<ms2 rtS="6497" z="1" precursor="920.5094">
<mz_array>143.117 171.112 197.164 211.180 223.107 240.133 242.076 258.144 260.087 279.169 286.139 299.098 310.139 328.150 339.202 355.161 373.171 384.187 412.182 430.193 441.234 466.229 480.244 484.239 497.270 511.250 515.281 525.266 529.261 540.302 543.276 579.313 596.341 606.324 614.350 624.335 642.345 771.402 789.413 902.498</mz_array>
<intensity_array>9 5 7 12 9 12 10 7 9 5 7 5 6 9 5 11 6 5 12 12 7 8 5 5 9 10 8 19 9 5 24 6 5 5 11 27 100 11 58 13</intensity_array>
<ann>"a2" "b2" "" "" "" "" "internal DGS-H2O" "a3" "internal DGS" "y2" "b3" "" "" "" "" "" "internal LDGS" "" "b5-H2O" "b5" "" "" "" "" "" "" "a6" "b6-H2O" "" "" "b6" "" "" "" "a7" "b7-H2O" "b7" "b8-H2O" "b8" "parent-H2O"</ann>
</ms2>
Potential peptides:
1. GLDGSLVFL (confident)
Modified residues: none; Chemical formula: C43H69N9O13; Mass error: +0.7 ppm; Intensity explained: 70%; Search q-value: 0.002; Protein: E3 ubiquitin-protein ligase MARCHF6 (MARCHF6, O60337); Protein's organism: Homo sapiens; Order not fixed by the main ion series: G1-L2, G4-S5

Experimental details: Sample origin: Homo sapiens. Sample conditions: run type: fraction series; strain: SK-N-MC expressing HLA-A*02:01; material: cells; health: Ewing sarcoma; treatment: untreated; extract: HLA class I peptides (bb7.2 immunoprecipitation); fraction: 8. Digestion protocol: none (no protease). Note that the instrument was Orbitrap Fusion.